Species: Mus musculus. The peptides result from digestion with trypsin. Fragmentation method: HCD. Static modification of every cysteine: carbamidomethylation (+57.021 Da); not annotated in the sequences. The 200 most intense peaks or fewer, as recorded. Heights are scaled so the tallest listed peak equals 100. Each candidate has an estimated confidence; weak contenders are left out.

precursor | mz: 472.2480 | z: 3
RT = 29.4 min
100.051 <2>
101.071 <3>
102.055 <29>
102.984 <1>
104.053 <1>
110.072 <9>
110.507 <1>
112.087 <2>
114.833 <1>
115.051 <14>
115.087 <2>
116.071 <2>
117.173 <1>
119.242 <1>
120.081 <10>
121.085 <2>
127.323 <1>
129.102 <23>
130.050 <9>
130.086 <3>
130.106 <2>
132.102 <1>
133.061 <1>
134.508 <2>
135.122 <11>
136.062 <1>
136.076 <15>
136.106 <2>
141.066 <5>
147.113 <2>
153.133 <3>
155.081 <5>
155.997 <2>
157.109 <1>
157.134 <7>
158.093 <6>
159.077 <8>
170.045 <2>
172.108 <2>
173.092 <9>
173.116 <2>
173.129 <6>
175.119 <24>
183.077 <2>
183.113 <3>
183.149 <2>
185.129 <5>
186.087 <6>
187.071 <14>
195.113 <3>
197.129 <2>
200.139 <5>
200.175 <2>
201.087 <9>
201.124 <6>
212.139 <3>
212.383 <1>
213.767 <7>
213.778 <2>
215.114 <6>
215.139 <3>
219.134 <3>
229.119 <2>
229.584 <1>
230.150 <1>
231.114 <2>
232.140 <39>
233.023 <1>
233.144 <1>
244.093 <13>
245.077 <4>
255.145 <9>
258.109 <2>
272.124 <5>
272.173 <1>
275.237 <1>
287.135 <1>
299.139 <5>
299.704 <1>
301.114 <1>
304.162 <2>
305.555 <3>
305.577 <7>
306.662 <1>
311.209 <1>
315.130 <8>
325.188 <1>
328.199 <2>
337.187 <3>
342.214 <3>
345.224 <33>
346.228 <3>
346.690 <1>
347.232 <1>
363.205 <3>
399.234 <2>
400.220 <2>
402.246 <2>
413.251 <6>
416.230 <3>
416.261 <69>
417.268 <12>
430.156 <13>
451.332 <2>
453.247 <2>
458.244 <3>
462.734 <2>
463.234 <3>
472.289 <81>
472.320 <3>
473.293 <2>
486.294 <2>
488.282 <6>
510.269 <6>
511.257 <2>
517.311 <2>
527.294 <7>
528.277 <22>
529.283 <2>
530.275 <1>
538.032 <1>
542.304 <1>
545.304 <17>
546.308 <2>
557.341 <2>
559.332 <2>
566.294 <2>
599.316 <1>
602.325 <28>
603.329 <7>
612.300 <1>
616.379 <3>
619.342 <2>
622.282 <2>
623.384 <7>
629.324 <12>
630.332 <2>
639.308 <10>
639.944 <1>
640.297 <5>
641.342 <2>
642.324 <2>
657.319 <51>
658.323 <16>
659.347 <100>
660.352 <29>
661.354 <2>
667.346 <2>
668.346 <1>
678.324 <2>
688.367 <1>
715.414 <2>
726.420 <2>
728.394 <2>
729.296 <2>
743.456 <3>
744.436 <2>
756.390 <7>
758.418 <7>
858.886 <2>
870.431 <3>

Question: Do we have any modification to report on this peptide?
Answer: No, none to report.

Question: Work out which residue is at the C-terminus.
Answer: R (arginine).

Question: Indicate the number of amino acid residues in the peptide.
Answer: It has 14 residues.

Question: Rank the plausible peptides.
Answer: {"KVNADEVGGEALGR": "confident, 99%"}

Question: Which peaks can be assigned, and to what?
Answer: 102.055 = imm(E), 112.087 = imm(R-NH3), 115.051 = internal-GG, 157.109 = y1-H2O, 157.134 = internal-AL-CO, 158.093 = y1-NH3, 159.077 = internal-AD-CO, 173.092 = internal-EA-CO, 173.116 = y3++, 175.119 = y1, 183.077 = internal-EA-H2O, 185.129 = internal-AL, 186.087 = internal-NA, 187.071 = internal-AD, 200.175 = a2, 201.087 = internal-EA, 201.124 = internal-EV-CO, 215.114 = y2-NH3, 229.119 = internal-EV, 232.140 = y2, 233.144 = y2 isotope, 244.093 = internal-GGE, 245.077 = internal-DE, 258.109 = internal-GEA, 301.114 = internal-NAD, 315.130 = internal-GGEA, 325.188 = b3-NH3, 328.199 = y3-NH3, 342.214 = b3, 345.224 = y3, 346.228 = y3 isotope, 347.232 = y3 2nd isotope, 399.234 = y4-NH3, 413.251 = b4, 416.261 = y4, 417.268 = y4 isotope, 430.156 = internal-NADE, 510.269 = b5-H2O, 511.257 = b5-NH3, 527.294 = y5-H2O, 528.277 = b5, 529.283 = b5 isotope, 545.304 = y5, 546.308 = y5 isotope, 602.325 = y6, 603.329 = y6 isotope, 612.300 = b13-NH3++, 629.324 = a6, 630.332 = a6 isotope, 639.308 = b6-H2O, 640.297 = b6-NH3, 641.342 = y7-H2O, 642.324 = y7-NH3, 657.319 = b6, 658.323 = b6 isotope, 659.347 = y7, 660.352 = y7 isotope, 661.354 = y7 2nd isotope, 728.394 = a7, 756.390 = b7, 758.418 = y8, 870.431 = b9